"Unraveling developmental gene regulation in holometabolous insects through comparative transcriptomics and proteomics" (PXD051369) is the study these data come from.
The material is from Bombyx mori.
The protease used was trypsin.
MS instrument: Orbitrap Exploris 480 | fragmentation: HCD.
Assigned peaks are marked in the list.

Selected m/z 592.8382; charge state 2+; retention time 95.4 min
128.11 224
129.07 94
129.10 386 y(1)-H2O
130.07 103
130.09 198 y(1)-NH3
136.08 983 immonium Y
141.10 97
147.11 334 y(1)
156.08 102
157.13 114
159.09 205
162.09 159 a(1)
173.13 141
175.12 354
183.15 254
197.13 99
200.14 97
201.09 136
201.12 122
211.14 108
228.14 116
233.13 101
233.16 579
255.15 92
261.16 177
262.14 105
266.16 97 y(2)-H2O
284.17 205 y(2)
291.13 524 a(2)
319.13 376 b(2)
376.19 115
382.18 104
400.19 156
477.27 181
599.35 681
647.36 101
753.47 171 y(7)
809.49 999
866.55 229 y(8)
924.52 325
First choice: (+26)-YELSGVLLHK [speculative]
Neutral mass: 1183.662 Da